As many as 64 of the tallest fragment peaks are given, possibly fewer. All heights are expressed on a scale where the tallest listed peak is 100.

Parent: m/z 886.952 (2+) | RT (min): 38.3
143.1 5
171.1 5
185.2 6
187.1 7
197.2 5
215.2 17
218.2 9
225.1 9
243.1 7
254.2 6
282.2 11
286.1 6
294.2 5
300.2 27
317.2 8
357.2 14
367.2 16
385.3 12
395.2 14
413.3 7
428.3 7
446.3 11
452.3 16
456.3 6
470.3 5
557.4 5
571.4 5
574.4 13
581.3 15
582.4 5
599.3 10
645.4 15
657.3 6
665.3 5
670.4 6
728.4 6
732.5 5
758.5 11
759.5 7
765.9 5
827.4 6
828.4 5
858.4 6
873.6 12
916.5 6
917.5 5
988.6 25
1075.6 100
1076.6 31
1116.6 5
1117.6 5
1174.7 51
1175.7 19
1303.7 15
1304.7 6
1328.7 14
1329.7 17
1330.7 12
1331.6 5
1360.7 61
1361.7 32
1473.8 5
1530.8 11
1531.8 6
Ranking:
1) EIGLGEVSDDLAQEVAK - almost certain, 99%
Monoisotopic mass: 1771.8840 Da; Share of listed intensity explained: 76%; Bonds covered: 14 of 16; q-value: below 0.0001; From protein: Succinate--CoA ligase (ADP-forming) (Nmar_1123, A9A4P1); Location: 135-151; Order not shown by the fragments: E1-I2, A16-K17
Peak assignments:
- 218.2: y2 +AK
- 317.2: y3 +V
- 446.3: y4 +E
- 574.4: y5 +Q
- 645.4: y6 +A
- 758.5: y7 +L
- 873.6: y8 +D
- 988.6: y9 +D
- 1075.6: y10 +S
- 1174.7: y11 +V
- 1303.7: y12 +E
- 1360.7: y13 +G
- 1473.8: y14 +L
- 1530.8: y15 +G
- 765.9: y15²⁺
- 243.1: b2 +EI
- 300.2: b3 +G
- 413.3: b4 +L
- 470.3: b5 +G
- 599.3: b6 +E
- 557.4: y5-NH3
- 225.1: b2-H2O
- 282.2: b3-H2O
- 395.2: b4-H2O
- 452.3: b5-H2O
- 581.3: b6-H2O
- 215.2: a2
- 385.3: a4
- 571.4: a6
- 670.4: a7
- 759.5: y7 M+1
- 1076.6: y10 M+1
- 1175.7: y11 M+1
- 1304.7: y12 M+1
- 1361.7: y13 M+1
- 1531.8: y15 M+1

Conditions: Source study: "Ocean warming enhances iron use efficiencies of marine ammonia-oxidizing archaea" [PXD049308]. Biological source: Nitrosopumilus maritimus SCM1. Conditions of this sample: strain: SCM1; material: whole cells; medium: trace metal clean medium with 1 mM ammonia. The enzyme used for digestion was trypsin. MS instrument: Orbitrap Fusion. Low-resolution MS/MS; allow 0.5 m/z on fragment masses.